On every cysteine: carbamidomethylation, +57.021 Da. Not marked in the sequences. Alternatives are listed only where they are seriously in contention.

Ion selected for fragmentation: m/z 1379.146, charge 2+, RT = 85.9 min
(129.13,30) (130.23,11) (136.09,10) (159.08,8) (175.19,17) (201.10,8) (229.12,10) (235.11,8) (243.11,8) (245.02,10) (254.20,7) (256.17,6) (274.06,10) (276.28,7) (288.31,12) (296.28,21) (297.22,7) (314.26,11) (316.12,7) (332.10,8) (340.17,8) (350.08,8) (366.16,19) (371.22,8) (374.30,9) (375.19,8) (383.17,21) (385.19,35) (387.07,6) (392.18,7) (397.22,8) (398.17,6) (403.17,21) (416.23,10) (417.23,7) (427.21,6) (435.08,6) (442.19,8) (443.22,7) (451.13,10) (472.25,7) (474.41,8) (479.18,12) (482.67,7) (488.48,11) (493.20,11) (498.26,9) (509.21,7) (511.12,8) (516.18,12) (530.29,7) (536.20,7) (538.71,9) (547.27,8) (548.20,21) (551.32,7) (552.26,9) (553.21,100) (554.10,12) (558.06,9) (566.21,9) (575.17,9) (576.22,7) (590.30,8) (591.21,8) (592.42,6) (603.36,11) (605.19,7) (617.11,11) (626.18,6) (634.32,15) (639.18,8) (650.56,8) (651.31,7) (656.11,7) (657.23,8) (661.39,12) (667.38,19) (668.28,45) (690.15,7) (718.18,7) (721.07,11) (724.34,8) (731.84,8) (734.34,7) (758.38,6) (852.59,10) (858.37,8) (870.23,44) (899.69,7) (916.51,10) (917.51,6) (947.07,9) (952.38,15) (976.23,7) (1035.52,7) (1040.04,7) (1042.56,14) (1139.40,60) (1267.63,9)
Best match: LSIMAYWSPMYFKPGDSDDHQLR (prob. 99%)
Modifications: none
Molecular formula: C125H181N31O36S2
Backbone bonds with an ion: 15 of 22
Neutral mass: 2756.277 Da
Residues whose order the peaks leave open: L1-S2, M4-A5, P9-F12, G15-D16, S17-D18
Marked peaks:
136.09	immonium Y
159.08	immonium W
175.19	y(1)
201.10	b(2)
288.31	y(2)
296.28	b(3)-H2O
314.26	b(3)
416.23	y(3)
427.21	b(4)-H2O
498.26	b(5)-H2O
516.18	b(5)
536.20	y(4)-NH3
553.21	y(4)
554.10	y(4) 13C
634.32	y(11)^2
661.39	b(6)-H2O
668.28	y(5)
870.23	y(7)
947.07	y(16)^2
952.38	b(8)
1040.04	y(17)^2
1042.56	y(9)
1139.40	y(10)
1267.63	y(11)

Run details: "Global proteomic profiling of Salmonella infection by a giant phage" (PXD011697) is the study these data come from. The specimen is from Salmonella phage SPN3US. The sample: material: cells; medium: M9CA medium with glucose. Digestion enzyme: trypsin. Tandem mass spectra were obtained on Orbitrap Fusion Lumos. Fragment masses are of low resolution, good to about 0.5 m/z.